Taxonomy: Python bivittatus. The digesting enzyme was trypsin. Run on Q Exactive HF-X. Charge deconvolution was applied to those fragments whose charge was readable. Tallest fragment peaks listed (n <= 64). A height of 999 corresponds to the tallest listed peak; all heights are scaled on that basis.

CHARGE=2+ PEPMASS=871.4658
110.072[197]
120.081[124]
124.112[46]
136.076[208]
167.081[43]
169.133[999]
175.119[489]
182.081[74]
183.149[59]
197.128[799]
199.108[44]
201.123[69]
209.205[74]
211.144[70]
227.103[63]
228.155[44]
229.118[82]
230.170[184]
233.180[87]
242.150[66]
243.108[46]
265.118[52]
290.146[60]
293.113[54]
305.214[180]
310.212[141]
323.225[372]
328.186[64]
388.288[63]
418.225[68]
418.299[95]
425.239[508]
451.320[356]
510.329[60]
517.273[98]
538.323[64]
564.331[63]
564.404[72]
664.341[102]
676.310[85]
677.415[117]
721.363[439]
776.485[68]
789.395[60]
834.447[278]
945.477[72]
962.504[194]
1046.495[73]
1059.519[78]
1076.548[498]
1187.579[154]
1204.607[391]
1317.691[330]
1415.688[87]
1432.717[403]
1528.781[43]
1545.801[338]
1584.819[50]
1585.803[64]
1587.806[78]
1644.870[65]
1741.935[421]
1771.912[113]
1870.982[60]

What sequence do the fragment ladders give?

In neutral form, the 2+ precursor at m/z 871.4658 has a mass of 1740.917 Da.

y ladder from the C-terminus, baseline water + proton = 19.018:
y1 175.119: +156.101 = R
y2 290.146: +115.027 = D
y4 517.273: +227.127 = tentatively A + R, or L/I + N, or Q + V, order unknown
y5 664.341: +147.068 = F
y6 721.363: +57.022 = G
y7 834.447: +113.084 = L/I
y8 962.504: +128.057 = Q
y9 1076.548: +114.044 = N
y10 1204.607: +128.059 = Q
y11 1317.691: +113.084 = L/I
y12 1432.717: +115.026 = D
y13 1545.801: +113.084 = L/I
y14 1644.870: +99.069 = V
What is left from the last y ion to MH+: 97.05 = P

We read the b series from the N-terminus, starting from a proton (1.007):
b2 197.128: +196.121 = tentatively P + V, order unknown
b3 310.212: +113.084 = L/I
b4 425.239: +115.027 = D
b5 538.323: +113.084 = L/I

So far the sequence reads PVLDLQNQLGF[gap 227.127]DR, with masses in place of the unread parts. Mass does not tell L from I, so L stands for either.

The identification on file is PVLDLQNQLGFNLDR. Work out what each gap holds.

NL accounts for the 227.127 gap (calc. 227.127).
The whole peptide comes to 1740.916 Da, against 1740.917 measured.

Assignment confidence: very strong
Identified fragments: imm. F at 120.081, a(2) at 169.133, y(1) at 175.119, b(2) at 197.128, int LD-28 at 201.123, int LD at 229.118, int LQ at 242.150, int QN at 243.108, y(2) at 290.146, b(3) at 310.212, int VLD at 328.186, b(4) at 425.239, a(5) at 510.329, y(4) at 517.273, b(5) at 538.323, y(5) at 664.341, y(6) at 721.363, y(7) at 834.447, y(8)-17 at 945.477, y(8) at 962.504, y(9)-17 at 1059.519, y(9) at 1076.548, y(10)-17 at 1187.579, y(10) at 1204.607, y(11) at 1317.691, y(12)-17 at 1415.688, y(12) at 1432.717, y(13)-17 at 1528.781, y(13) at 1545.801, y(14) at 1644.870